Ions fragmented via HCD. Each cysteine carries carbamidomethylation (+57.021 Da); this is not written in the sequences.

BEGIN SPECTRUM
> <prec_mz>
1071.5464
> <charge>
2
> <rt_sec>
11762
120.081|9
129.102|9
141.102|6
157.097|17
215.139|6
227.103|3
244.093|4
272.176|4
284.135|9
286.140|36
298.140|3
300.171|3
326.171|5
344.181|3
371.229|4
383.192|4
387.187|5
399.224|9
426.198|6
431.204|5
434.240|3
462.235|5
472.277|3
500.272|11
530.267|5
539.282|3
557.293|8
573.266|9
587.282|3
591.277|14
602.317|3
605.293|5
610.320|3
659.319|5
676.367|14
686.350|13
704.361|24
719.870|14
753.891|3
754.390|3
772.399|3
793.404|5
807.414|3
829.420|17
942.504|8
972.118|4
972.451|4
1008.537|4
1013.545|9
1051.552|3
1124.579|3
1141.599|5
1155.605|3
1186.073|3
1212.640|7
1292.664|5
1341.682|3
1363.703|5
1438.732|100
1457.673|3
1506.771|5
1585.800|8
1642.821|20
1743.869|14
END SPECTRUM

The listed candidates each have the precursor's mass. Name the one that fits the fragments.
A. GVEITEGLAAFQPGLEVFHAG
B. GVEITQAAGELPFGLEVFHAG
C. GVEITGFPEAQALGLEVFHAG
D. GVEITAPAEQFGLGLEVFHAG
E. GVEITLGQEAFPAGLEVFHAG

It is C, GVEITGFPEAQALGLEVFHAG. Matching the b and y ions to the spectrum gives 12 for A, 12 for B, 23 for C, 13 for D and 12 for E.

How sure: 0.99
Marked peaks: y3 284.135 | y4 431.204 | y5 530.267 | y6 659.319 | y7 772.399 | y8 829.420 | y9 942.504 | y10 1013.545 | y11 1141.599 | y12 1212.640 | y13 1341.682 | y14 1438.732 | y14^2 719.870 | y15 1585.800 | y15^2 793.404 | y16 1642.821 | y17 1743.869 | b2 157.097 | b3 286.140 | b4 399.224 | b5 500.272 | b6 557.293 | b7 704.361 | y7-18 754.390 | y11-17 1124.579 | b6-18 539.282 | b7-18 686.350 | a2 129.102 | a4 371.229 | a5 472.277 | a7 676.367 | internal-IT 215.139 | internal-PE 227.103 | internal-PEA 298.140 | internal-EIT-18 326.171 | internal-EIT 344.181 | internal-PEAQ 426.198 | internal-PEAQAL 610.320 | immonium F 120.081